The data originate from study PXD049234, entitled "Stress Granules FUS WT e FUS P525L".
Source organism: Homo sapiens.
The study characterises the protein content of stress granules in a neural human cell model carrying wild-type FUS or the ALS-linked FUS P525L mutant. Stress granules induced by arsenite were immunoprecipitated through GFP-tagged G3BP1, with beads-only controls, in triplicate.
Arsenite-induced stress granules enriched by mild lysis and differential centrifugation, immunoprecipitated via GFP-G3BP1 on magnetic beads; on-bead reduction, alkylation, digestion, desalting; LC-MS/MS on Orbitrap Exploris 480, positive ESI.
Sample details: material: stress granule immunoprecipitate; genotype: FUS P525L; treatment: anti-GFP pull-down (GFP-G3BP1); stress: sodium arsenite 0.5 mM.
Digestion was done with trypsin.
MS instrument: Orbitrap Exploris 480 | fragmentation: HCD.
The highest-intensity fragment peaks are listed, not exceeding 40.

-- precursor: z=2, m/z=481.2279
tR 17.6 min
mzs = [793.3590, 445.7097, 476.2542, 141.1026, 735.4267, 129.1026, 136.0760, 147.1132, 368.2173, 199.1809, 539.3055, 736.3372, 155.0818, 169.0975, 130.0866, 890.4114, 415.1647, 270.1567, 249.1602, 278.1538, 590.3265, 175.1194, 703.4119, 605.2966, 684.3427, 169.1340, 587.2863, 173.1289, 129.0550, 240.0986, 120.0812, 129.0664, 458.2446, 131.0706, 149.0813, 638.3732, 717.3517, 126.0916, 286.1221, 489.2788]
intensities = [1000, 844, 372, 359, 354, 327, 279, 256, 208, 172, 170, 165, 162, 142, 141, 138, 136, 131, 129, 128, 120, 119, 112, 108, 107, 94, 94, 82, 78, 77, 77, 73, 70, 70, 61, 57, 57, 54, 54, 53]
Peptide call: APGMEPTMK
How sure: confident
Other possibilities: none found
Theoretical neutral mass: 960.4409 Da | Error: +0.4 ppm | Explained intensity: 62% | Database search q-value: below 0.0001 | Source protein: CCR4-NOT transcription complex subunit 2 (CNOT2, Q9NZN8) | Position in protein: 482-490 | Protein's organism: Homo sapiens | Precursor neutral mass: 960.441 Da | Residues whose order the peaks leave open: P6-T7
Interpreted peaks:
- 129.1026: y1-18
- 130.0866: y1-17
- 141.1026: a2
- 147.1132: y1
- 155.0818: int(PG)
- 169.0975: b2
- 278.1538: y2
- 286.1221: int(PGM)
- 415.1647: int(PGME)
- 445.7097: y8^2+
- 458.2446: y4-18
- 476.2542: y4
- 587.2863: y5-18
- 605.2966: y5
- 736.3372: y6
- 793.3590: y7
- 890.4114: y8